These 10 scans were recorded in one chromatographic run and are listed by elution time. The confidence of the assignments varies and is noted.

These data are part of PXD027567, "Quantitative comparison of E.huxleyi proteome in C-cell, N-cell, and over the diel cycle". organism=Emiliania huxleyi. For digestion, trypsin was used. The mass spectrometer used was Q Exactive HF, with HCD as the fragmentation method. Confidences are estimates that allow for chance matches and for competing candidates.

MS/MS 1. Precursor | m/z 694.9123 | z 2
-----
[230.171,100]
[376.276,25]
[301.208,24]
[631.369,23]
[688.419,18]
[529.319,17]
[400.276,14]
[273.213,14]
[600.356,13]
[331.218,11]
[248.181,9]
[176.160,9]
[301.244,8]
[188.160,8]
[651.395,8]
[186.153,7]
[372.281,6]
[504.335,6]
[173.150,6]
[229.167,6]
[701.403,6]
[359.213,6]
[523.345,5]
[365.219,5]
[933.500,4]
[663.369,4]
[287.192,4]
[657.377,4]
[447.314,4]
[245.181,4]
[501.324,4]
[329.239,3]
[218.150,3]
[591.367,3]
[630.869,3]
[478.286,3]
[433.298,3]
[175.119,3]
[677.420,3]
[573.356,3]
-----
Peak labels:
y1 +K[TMT6plex]	376.276
y2 +A	447.314
y3 +G	504.335
y4 +S	591.367
y5 +P	688.419
b1 +[TMT6plex]-A	301.208
b2 +V	400.276
b3 +E	529.319
b4 +A	600.356
b5 +T	701.403
y4-H2O	573.356
a1	273.213
a2	372.281
a3	501.324
tag ion	230.171
Top candidate: [TMT6plex]-AVEATPSGAK[TMT6plex] - 0.99

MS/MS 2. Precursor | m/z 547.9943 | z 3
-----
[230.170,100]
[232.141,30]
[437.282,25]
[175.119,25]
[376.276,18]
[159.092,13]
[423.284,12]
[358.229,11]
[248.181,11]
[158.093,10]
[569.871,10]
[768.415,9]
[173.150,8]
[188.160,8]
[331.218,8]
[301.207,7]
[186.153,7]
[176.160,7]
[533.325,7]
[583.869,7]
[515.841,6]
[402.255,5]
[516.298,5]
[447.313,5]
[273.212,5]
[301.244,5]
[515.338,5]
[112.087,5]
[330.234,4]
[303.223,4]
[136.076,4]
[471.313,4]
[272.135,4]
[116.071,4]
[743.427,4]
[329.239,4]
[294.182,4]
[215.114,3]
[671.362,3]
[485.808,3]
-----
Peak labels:
y1 +R	175.119
y5	671.362
y6 +P	768.415
b1 +[TMT6plex]-T	331.218
b2 +A	402.255
b3 +N	516.298
b4 2+ +K[TMT6plex]	437.282
b5 2+ +P	485.808
b7 2+ +PV	583.869
y1-NH3	158.093
y2-NH3	272.135
a1	303.223
int PPV	294.182
Imm-R-NH3	112.087
Imm-W	159.092
tag ion	230.170
Top candidate: [TMT6plex]-TANK[TMT6plex]PPVWNR selected as M+1 - 0.99

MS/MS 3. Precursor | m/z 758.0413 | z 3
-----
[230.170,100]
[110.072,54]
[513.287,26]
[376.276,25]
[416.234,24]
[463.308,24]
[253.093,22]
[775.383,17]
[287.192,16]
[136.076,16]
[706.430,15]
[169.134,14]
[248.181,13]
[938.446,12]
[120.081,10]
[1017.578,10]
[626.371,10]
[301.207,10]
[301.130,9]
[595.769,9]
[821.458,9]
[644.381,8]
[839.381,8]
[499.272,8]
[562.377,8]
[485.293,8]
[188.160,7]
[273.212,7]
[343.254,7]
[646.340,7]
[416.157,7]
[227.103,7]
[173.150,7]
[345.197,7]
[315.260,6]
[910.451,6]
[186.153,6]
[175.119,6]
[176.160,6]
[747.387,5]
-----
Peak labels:
y1 +K[TMT6plex]	376.276
y2 +S	463.308
y3 +V	562.377
y5 +GS	706.430
y6 +D	821.458
y8 +PV	1017.578
b1 +[TMT6plex]-A	301.207
b2 +D	416.234
b5 +M[Oxidation]FE	839.381
b3-CH4SO	499.272
b4-CH4SO	646.340
b5-CH4SO	775.383
b6-CH4SO	938.446
a1	273.212
int YHD	416.157
Imm-H	110.072
Imm-F	120.081
Imm-Y	136.076
tag ion	230.170
Top candidate: [TMT6plex]-ADM[Oxidation]FEYHDPVDGSVSK[TMT6plex] selected as M+1 - 0.99

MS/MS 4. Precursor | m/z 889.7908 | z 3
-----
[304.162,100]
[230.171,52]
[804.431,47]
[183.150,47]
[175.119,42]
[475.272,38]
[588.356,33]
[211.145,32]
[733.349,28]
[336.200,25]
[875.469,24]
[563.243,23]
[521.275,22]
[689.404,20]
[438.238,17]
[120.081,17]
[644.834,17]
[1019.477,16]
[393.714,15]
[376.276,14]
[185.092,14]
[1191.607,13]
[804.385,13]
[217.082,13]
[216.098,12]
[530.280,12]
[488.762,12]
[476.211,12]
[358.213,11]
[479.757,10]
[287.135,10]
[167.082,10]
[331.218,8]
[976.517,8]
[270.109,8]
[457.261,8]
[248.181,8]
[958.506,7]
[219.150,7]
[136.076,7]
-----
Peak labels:
y1 +R	175.119
y2 +E	304.162
y4 +GD	476.211
y5 +S	563.243
y7 +GL	733.349
y8 +A	804.385
y10 +SQ	1019.477
b1 +[TMT6plex]-T	331.218
b3 +GS	475.272
b4 +I	588.356
b5 +T	689.404
b6 +D	804.431
b7 +A	875.469
b8 +T	976.517
b10 +TN	1191.607
y2-NH3	287.135
b3-H2O	457.261
b8-H2O	958.506
int PL-CO	183.150
int PL	211.145
int TN	216.098
int TD	217.082
int PLF	358.213
Imm-F	120.081
tag ion	230.171
Top candidate: [TMT6plex]-TGSITDATTNPLFVSQAGLSGDER selected as M+1 - 0.99

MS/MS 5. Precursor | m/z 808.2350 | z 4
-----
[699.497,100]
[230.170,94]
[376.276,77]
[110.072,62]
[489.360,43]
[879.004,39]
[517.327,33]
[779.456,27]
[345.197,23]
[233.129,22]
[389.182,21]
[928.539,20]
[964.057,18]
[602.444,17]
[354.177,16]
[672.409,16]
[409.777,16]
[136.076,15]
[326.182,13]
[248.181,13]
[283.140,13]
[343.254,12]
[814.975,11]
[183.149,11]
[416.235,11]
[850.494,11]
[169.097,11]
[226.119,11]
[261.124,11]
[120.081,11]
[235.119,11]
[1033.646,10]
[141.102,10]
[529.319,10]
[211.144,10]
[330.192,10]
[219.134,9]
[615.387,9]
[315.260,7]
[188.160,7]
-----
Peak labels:
y1 +K[TMT6plex]	376.276
y2 +L	489.360
y3 +L	602.444
y4 +P	699.497
b1 +[TMT6plex]-D	345.197
b2 +A	416.235
b3 +L	529.319
b5 +FK[TMT6plex]	1033.646
b5 2+	517.327
b7 2+ +PV	615.387
b8 2+ +N	672.409
b10 2+ +VD	779.456
b11 2+ +A	814.975
b12 2+ +A	850.494
b13 2+ +G	879.004
b14 2+ +V	928.539
b15 2+ +A	964.057
int AP-CO	141.102
int AP	169.097
int PL-CO	183.149
int PL	211.144
int PAG	226.119
int HP	235.119
int PAGG	283.140
int PAGGA	354.177
Imm-H	110.072
Imm-F	120.081
tag ion	230.170
Top candidate: [TMT6plex]-DALFK[TMT6plex]PVNVDAAGVAPAGGALHPLLK[TMT6plex] selected as M+1 - 0.99

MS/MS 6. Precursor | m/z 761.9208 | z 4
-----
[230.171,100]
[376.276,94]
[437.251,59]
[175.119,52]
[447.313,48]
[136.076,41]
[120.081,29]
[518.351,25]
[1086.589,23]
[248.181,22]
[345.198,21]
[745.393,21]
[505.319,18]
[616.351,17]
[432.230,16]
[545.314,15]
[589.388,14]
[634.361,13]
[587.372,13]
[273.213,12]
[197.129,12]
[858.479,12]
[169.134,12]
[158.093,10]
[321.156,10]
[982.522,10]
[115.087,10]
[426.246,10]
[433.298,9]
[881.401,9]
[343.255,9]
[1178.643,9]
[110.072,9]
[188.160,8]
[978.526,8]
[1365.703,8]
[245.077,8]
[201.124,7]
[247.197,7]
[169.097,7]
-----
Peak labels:
y1 +K[TMT6plex]	376.276
y2 +A	447.313
y3 +A	518.351
y4 +A	589.388
b8	982.522
y21-H2O 2+	1086.589
Imm-H	110.072
Imm-F	120.081
Imm-Y	136.076
tag ion	230.171
Top candidate: [TMT6plex]-FLGGSYAGLADAC[Carbamidomethyl]VAHLPSPVAAAAAK[TMT6plex] selected as M+1 - 0.60; alternatively none of these - 0.40

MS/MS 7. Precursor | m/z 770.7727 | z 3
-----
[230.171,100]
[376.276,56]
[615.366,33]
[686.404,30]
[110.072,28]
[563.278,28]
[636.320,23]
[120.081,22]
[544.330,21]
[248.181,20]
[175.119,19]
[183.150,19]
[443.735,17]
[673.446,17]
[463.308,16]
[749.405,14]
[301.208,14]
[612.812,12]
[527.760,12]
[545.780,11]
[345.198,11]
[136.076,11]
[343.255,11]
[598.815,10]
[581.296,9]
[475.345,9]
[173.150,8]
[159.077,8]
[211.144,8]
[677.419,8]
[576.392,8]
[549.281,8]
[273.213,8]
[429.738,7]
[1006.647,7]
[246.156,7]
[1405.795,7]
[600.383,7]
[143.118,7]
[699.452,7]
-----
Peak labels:
y1 +R	175.119
y2 +A	246.156
y7	699.452
y10 +PPL	1006.647
b3 +[TMT6plex]-NYE	636.320
b4 +L	749.405
b5 2+ +H	443.735
b7 2+ +FG	545.780
b8 2+ +A	581.296
Imm-H	110.072
Imm-F	120.081
Imm-Y	136.076
tag ion	230.171
Top candidate: [TMT6plex]-NYELHFGAAAPPLLAVVAAR selected as M+1 - 0.90

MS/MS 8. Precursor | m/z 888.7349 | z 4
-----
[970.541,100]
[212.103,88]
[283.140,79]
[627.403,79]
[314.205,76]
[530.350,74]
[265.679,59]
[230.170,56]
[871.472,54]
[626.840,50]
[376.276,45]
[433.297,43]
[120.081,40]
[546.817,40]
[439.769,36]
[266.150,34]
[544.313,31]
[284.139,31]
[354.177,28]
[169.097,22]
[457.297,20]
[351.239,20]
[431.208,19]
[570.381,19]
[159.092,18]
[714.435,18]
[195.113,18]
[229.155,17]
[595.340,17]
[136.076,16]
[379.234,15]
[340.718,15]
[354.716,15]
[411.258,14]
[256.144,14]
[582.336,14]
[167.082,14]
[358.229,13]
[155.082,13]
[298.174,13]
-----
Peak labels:
y1 +K[TMT6plex]	376.276
y2 +G	433.297
y3 +P	530.350
y3 2+	265.679
y4 +P	627.403
y4 2+	314.205
y5 +S	714.435
b1 +[TMT6plex]-Q	358.229
b2 +V	457.297
b3 +I	570.381
b6 +EGD	871.472
b7 +V	970.541
int PG	155.082
int PP	195.113
int PN	212.103
int PW-CO	256.144
int PNA	283.140
int PW	284.139
int PNAA	354.177
int PWF	431.208
Imm-F	120.081
Imm-W	159.092
tag ion	230.170
Top candidate: [TMT6plex]-QVIEGDVPNAAVTAVVEPWFLGAGADSPPGK[TMT6plex] selected as M+2 - 0.90

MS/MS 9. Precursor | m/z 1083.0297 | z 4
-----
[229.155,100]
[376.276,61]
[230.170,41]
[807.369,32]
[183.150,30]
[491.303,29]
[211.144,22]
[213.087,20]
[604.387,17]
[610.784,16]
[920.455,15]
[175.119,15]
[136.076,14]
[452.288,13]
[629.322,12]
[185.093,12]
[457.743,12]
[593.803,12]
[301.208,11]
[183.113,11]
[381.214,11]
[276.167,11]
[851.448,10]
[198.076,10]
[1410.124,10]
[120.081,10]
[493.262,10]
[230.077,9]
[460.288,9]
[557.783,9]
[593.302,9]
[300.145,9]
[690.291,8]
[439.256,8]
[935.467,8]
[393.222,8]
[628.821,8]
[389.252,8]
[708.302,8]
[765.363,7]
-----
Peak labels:
y1 +K[TMT6plex]	376.276
y2 +D	491.303
y3 +L	604.387
y5 +SC[Carbamidomethyl]	851.448
b1 +[TMT6plex]-A	301.208
b4 +C[Carbamidomethyl]C[Carbamidomethyl]S	708.302
b5 +V	807.369
b6 +I	920.455
b4-H2O	690.291
int PLID	439.256
Imm-Y	136.076
tag ion	230.170
Top candidate: [TMT6plex]-AC[Carbamidomethyl]C[Carbamidomethyl]SVIDNADVYPLIDSIISANLNPDTEGESC[Carbamidomethyl]LDK[TMT6plex] selected as M+2 - 0.60; alternatively none of these - 0.40

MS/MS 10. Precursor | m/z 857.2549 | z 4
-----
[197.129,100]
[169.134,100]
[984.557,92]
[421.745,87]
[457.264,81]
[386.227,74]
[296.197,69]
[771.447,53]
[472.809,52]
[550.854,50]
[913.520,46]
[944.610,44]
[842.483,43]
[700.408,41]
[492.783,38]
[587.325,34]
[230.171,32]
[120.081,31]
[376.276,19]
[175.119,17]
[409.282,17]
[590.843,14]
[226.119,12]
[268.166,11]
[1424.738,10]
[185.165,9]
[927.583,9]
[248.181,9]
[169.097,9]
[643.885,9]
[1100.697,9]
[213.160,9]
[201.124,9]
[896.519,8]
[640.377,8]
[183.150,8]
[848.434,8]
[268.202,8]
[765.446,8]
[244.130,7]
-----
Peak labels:
y1 +R	175.119
y6	944.610
y6 2+	472.809
y8 +GV	1100.697
y8 2+	550.854
y10 2+ +AD	643.885
y13 2+ +AAT	765.446
b3 +[TMT6plex]-ELD	587.325
b4 +L	700.408
b5 +A	771.447
b6 +A	842.483
b7 +A	913.520
b8 +A	984.557
y6-NH3	927.583
int AP	169.097
int PV-CO	169.134
int VI-CO	185.165
int PV	197.129
int VT	201.124
int VI	213.160
int AAT-H2O	226.119
int AAT	244.130
int APV	268.166
int PVV	296.197
int PVVI	409.282
Imm-F	120.081
tag ion	230.171
Top candidate: [TMT6plex]-ELDLAAAAPVVIVTGFVAATADGVPTTLK[TMT6plex]R selected as M+1 - 0.90